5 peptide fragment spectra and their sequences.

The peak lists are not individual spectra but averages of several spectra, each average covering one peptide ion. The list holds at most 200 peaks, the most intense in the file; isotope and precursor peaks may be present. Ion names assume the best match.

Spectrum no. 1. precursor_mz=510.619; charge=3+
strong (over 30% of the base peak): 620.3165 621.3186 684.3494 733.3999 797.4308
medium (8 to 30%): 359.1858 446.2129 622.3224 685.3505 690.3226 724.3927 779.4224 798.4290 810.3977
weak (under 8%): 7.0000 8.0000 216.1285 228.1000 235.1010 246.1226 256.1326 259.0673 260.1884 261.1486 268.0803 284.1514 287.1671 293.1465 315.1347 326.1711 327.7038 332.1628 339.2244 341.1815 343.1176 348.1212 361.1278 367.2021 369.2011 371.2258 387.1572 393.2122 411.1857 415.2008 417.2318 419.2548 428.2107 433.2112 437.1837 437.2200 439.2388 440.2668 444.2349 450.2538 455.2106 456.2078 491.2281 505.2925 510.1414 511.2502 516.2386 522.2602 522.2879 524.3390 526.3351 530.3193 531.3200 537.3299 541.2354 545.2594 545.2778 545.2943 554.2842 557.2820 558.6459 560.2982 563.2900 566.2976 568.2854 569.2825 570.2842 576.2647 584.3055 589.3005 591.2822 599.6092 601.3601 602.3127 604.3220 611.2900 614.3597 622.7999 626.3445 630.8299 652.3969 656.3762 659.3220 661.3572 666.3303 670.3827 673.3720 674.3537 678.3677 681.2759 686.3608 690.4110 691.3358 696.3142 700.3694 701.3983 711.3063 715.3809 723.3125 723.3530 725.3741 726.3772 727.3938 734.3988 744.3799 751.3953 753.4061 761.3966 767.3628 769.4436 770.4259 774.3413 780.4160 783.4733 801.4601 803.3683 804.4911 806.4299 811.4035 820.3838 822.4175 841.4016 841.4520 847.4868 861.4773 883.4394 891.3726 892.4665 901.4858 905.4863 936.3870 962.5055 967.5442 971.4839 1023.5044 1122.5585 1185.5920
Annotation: 260.1884 (y(2) +IK); 563.2900 (y(5) +SSE); 620.3165 (y(6) +G); 733.3999 (y(7) +L); 367.2021 (y(7)++); 359.1858 (b(3) +TKE); 684.3494 (b(6) +PLD); 797.4308 (b(7) +L); 967.5442 (b(9) +LG); 371.2258 (y(3)-H2O); 545.2943 (y(5)-H2O); 602.3127 (y(6)-H2O); 715.3809 (y(7)-H2O); 341.1815 (b(3)-H2O); 666.3303 (b(6)-H2O); 779.4224 (b(7)-H2O); 780.4160 (b(7)-NH3); 769.4436 (a(7)); 326.1711 (internal-PLD); 361.1278 (internal-GSSE); 455.2106 (internal-EPLD); 621.3186 (y(6) iso1); 622.3224 (y(6) iso2); 685.3505 (b(6) iso1); 686.3608 (b(6) iso2); 734.3988 (y(7) iso1); 798.4290 (b(7) iso1)
Matches: {"TKEPLDLLGSSEIK": 0.90}
PTMs: none; Chemical formula: C67H116N16O24; Residues whose order the peaks leave open: T1-E3, P4-D6, S10-E12, I13-K14

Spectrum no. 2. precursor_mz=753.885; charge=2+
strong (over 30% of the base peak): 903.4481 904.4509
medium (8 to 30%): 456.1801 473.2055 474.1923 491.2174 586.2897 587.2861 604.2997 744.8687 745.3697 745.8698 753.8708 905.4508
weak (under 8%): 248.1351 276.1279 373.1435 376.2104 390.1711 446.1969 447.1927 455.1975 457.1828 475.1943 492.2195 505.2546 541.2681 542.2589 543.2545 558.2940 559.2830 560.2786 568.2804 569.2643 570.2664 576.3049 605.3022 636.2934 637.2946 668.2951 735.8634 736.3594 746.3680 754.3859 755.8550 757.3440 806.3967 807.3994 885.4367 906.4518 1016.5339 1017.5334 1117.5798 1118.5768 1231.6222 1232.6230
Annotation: 376.2104 (y(4)); 505.2546 (y(5) +E); 636.2934 (y(6) +M); 806.3967 (y(8) +GL); 903.4481 (y(9) +P); 1016.5339 (y(10) +I); 1117.5798 (y(11) +T); 1231.6222 (y(12) +N); 276.1279 (b(2) +QF); 390.1711 (b(3) +N); 491.2174 (b(4) +T); 604.2997 (b(5) +I); 885.4367 (y(9)-H2O); 373.1435 (b(3)-NH3); 473.2055 (b(4)-H2O); 474.1923 (b(4)-NH3); 586.2897 (b(5)-H2O); 248.1351 (a(2)); 576.3049 (a(5)); 744.8687 (prec-H2O++); 753.8708 (prec++); 475.1943 (b(4)-NH3 iso1); 492.2195 (b(4) iso1); 587.2861 (b(5)-H2O iso1); 605.3022 (b(5) iso1); 637.2946 (y(6) iso1); 745.3697 (prec-H2O++ iso1); 745.8698 (prec-H2O++ iso2); 746.3680 (prec-H2O++ iso3); 807.3994 (y(8) iso1); 904.4509 (y(9) iso1); 905.4508 (y(9) iso2); 906.4518 (y(9) iso3); 1017.5334 (y(10) iso1); 1118.5768 (y(11) iso1); 1232.6230 (y(12) iso1)
Matches: {"QFNTIPGLMEGTAK": 0.99}
PTMs: none; Chemical formula: C66H107N17O21S; Residues whose order the peaks leave open: Q1-F2, G7-L8, G11-K14

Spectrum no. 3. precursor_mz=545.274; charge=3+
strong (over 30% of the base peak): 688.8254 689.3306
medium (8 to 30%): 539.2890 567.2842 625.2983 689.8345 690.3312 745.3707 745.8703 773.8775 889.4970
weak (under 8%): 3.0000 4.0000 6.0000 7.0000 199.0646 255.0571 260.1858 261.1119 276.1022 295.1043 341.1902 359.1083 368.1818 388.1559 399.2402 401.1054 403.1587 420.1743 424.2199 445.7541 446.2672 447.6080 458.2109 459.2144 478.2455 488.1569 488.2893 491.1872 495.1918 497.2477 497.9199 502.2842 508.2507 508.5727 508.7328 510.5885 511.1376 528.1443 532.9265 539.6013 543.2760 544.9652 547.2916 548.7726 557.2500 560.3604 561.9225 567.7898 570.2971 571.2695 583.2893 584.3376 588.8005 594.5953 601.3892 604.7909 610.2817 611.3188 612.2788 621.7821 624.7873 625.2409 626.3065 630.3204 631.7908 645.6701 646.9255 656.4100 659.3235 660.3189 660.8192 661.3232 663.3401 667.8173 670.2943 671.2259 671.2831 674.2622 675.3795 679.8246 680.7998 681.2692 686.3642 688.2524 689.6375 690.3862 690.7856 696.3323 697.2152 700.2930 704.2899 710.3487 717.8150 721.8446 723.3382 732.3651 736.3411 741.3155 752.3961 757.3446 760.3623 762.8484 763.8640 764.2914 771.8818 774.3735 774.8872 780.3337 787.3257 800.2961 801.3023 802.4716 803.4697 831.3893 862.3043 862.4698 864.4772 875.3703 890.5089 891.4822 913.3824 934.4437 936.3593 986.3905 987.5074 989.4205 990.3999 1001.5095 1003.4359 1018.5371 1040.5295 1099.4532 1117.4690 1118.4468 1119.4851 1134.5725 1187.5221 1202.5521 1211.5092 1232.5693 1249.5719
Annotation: 446.2672 (y(3) +WLK); 802.4716 (y(6) +KDI); 889.4970 (y(7) +S); 1018.5371 (y(8) +E); 567.2842 (y(9)++ +D); 660.3189 (y(11)++ +AD); 688.8254 (y(12)++ +G); 745.3707 (y(13)++ +L); 497.2477 (y(13)+++); 773.8775 (y(14)++ +G); 1001.5095 (y(8)-NH3); 679.8246 (y(12)-H2O++); 368.1818 (b(5)-H2O); 359.1083 (internal-GADD); 543.2760 (internal-KDIW); 567.7898 (y(9)++ iso1); 660.8192 (y(11)++ iso1); 661.3232 (y(11)++ iso2); 689.3306 (y(12)++ iso1); 689.8345 (y(12)++ iso2); 690.3312 (y(12)++ iso3); 745.8703 (y(13)++ iso1); 774.3735 (y(14)++ iso1); 774.8872 (y(14)++ iso2); 803.4697 (y(6) iso1); 890.5089 (y(7) iso1)
Matches: {"SGLGADDESKDIWLK": 0.99}
PTMs: none; Chemical formula: C71H112N18O26; Residues whose order the peaks leave open: A5-D6, K10-I12, W13-K15

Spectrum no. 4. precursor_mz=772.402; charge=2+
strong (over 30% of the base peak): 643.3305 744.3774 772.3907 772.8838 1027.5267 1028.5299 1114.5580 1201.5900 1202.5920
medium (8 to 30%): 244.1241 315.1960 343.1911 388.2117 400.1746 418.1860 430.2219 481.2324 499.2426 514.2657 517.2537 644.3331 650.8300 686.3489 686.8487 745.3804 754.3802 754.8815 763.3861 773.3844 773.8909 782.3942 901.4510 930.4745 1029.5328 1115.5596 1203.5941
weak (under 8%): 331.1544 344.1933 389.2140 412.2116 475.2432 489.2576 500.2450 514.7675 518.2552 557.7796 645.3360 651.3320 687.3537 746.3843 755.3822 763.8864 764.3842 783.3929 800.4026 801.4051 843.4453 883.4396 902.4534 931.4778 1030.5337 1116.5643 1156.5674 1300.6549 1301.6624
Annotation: 388.2117 (y(4)); 475.2432 (y(5) +S); 643.3305 (y(7) +PA); 744.3774 (y(8) +T); 843.4453 (y(9) +V); 930.4745 (y(10) +S); 1027.5267 (y(11) +P); 514.2657 (y(11)++); 1114.5580 (y(12) +S); 557.7796 (y(12)++); 1201.5900 (y(13) +S); 1300.6549 (y(14) +V); 650.8300 (y(14)++); 686.3489 (y(15)++ +A); 244.1241 (b(3) +TAA); 343.1911 (b(4) +V); 430.2219 (b(5) +S); 517.2537 (b(6) +S); 800.4026 (b(9) +PSV); 901.4510 (b(10) +T); 1156.5674 (b(13) +PAS); 412.2116 (b(5)-H2O); 499.2426 (b(6)-H2O); 782.3942 (b(9)-H2O); 883.4396 (b(10)-H2O); 315.1960 (a(4)); 489.2576 (a(6)); 763.3861 (prec-H2O++); 772.3907 (prec++); 344.1933 (b(4) iso1); 389.2140 (y(4) iso1); 500.2450 (b(6)-H2O iso1); 514.7675 (y(11)++ iso1); 518.2552 (b(6) iso1); 644.3331 (y(7) iso1); 645.3360 (y(7) iso2); 651.3320 (y(14)++ iso1); 686.8487 (y(15)++ iso1); 687.3537 (y(15)++ iso2); 745.3804 (y(8) iso1); 746.3843 (y(8) iso2); 763.8864 (prec-H2O++ iso1); 764.3842 (prec-H2O++ iso2); 772.8838 (prec++ iso1); 773.3844 (prec++ iso2); 773.8909 (prec++ iso3); 783.3929 (b(9)-H2O iso1); 801.4051 (b(9) iso1); 902.4534 (b(10) iso1); 931.4778 (y(10) iso1); 1028.5299 (y(11) iso1); 1029.5328 (y(11) iso2); 1030.5337 (y(11) iso3); 1115.5596 (y(12) iso1); 1116.5643 (y(12) iso2); 1202.5920 (y(13) iso1); 1203.5941 (y(13) iso2); 1301.6624 (y(14) iso1)
Matches: {"TAAVSSPSVTPASPSGK": 0.99}
PTMs: none; Chemical formula: C65H110N18O25; Residues whose order the peaks leave open: T1-A2, P11-A12, P14-K17

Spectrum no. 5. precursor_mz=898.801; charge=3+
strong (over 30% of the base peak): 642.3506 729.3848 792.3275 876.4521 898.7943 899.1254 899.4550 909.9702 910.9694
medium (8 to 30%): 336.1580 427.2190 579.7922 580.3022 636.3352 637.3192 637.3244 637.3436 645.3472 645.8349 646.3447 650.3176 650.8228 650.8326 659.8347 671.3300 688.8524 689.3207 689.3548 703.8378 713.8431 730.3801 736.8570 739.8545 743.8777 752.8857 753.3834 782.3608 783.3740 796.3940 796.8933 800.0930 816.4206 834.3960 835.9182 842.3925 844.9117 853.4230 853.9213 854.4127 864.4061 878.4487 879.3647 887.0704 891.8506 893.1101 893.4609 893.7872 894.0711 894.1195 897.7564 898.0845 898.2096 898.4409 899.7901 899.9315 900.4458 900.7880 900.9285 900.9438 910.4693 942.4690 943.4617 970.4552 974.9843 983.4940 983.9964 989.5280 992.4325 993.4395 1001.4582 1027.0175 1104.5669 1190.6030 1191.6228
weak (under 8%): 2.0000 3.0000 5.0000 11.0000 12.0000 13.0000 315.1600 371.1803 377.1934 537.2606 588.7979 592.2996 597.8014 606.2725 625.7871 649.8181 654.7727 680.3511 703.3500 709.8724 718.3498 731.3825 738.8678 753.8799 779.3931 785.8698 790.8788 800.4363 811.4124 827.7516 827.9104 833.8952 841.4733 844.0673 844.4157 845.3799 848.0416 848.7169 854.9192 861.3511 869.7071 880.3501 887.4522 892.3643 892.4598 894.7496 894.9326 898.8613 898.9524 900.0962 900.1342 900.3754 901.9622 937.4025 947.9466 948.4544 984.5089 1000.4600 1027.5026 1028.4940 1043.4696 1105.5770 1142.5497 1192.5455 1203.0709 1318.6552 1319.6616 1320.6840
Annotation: 642.3506 (y(5)); 729.3848 (y(6) +S); 876.4521 (y(7) +F); 989.5280 (y(8) +I); 1190.6030 (y(10) +SN); 1318.6552 (y(11) +Q); 659.8347 (y(11)++); 703.3500 (y(12)++ +S); 336.1580 (b(3) +TPH); 718.3498 (b(7)); 588.7979 (b(11)++); 645.3472 (b(12)++ +L); 688.8524 (b(13)++ +S); 752.8857 (b(14)++ +Q); 796.3940 (b(15)++ +S); 853.4230 (b(16)++ +N); 909.9702 (b(17)++ +I); 983.4940 (b(18)++ +F); 1027.0175 (b(19)++ +S); 650.8326 (y(11)-H2O++); 579.7922 (b(11)-H2O++); 636.3352 (b(12)-H2O++); 743.8777 (b(14)-H2O++); 844.4157 (b(16)-H2O++); 844.9117 (b(16)-NH3++); 974.9843 (b(18)-NH3++); 893.1101 (prec-NH3+++); 898.7943 (prec+++); 315.1600 (internal-SNI); 427.2190 (internal-SPEL); 580.3022 (b(11)-H2O++ iso1); 689.3548 (b(13)++ iso1); 730.3801 (y(6) iso1); 731.3825 (y(6) iso2); 753.3834 (b(14)++ iso1); 753.8799 (b(14)++ iso2); 796.8933 (b(15)++ iso1); 853.9213 (b(16)++ iso1); 854.4127 (b(16)++ iso2); 854.9192 (b(16)++ iso3); 899.1254 (prec+++ iso1); 899.4550 (prec+++ iso2); 899.7901 (prec+++ iso3); 910.4693 (b(17)++ iso1); 910.9694 (b(17)++ iso2); 983.9964 (b(18)++ iso1); 984.5089 (b(18)++ iso2); 1027.5026 (b(19)++ iso1); 1191.6228 (y(10) iso1); 1319.6616 (y(11) iso1); 1320.6840 (y(11) iso2)
Matches: {"TPHPPSTPFLTLSQSNIFSPELQR": 0.90}
PTMs: none; Chemical formula: C122H188N32O37; Residues whose order the peaks leave open: T1-H3, P4-T7, P8-T11, P20-R24

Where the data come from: Sample source (organism): Zea mays. Peptides were fragmented with CID.